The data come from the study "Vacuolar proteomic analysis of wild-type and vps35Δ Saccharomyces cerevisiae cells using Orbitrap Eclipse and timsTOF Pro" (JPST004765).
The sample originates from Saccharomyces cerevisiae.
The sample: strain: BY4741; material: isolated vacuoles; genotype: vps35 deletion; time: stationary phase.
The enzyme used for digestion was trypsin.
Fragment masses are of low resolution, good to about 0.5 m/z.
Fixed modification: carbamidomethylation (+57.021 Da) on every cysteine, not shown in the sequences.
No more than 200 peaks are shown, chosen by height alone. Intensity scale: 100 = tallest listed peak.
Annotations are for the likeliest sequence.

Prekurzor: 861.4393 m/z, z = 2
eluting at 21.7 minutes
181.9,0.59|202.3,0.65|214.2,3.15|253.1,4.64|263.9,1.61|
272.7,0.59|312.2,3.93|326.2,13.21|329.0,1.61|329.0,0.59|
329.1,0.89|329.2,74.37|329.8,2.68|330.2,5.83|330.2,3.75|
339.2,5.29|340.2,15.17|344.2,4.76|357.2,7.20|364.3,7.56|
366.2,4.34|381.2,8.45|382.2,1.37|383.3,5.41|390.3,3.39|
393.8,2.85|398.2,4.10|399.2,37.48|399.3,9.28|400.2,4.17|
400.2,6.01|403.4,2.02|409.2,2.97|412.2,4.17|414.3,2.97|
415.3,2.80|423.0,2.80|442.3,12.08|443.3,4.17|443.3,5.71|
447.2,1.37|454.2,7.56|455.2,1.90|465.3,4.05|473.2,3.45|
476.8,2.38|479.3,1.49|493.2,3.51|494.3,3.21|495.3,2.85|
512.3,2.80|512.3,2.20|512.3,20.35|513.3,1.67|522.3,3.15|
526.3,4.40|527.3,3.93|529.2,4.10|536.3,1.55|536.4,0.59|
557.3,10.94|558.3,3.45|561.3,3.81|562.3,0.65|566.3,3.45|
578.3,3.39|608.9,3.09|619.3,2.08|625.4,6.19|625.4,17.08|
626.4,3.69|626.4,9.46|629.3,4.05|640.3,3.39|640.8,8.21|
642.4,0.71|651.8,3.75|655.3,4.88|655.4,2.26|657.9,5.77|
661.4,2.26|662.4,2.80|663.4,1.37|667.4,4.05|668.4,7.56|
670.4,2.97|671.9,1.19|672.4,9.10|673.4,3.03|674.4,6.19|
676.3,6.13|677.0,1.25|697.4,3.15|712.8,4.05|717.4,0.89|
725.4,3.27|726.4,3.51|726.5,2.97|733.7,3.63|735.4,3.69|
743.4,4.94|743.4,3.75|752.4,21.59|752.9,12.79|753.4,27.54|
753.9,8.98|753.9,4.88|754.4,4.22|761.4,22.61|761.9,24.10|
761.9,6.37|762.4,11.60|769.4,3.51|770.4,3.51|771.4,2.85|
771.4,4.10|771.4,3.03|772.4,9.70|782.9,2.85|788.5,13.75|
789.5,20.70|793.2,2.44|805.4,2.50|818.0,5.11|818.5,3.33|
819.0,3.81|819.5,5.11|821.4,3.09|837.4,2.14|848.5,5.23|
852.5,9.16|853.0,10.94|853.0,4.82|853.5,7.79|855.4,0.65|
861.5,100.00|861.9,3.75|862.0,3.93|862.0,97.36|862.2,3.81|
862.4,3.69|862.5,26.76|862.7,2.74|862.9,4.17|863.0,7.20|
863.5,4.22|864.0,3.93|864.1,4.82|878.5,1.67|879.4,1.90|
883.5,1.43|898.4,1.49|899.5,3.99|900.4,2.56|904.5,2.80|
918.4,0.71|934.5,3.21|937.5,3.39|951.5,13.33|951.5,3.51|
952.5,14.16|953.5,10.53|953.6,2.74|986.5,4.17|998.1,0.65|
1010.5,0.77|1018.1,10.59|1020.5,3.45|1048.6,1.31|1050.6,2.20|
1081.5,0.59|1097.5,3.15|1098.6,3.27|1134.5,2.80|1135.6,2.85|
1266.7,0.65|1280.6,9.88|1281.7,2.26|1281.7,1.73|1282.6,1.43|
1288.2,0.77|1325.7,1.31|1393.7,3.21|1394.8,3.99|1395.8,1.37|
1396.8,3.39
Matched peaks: 312.2 -> b3-NH3, 329.2 -> b3, 381.2 -> y3-H2O, 399.2 -> y3, 414.3 -> a4, 442.3 -> b4, 443.3 -> b4 isotope, 512.3 -> y4, 513.3 -> y4 isotope, 557.3 -> b5, 558.3 -> b5 isotope, 625.4 -> y5, 626.4 -> y5 isotope, 640.8 -> y10++, 655.3 -> b6-NH3, 672.4 -> b6, 673.4 -> b6 isotope, 752.4 -> y12-H2O++, 753.4 -> b7-H2O, 761.4 -> y12++, 788.5 -> y6, 852.5 -> prec-H2O++, 951.5 -> y7, 1050.6 -> y8, 1097.5 -> b9, 1280.6 -> y10, 1281.7 -> y10 isotope, 1393.7 -> y11
Best match: SLQIDDVYYLLHDK
Reliability: high, 99%
PTMs: none; Molecular formula: C79H120N18O25; Theoretical neutral mass: 1720.8672 Da; Mass error: -1.8 ppm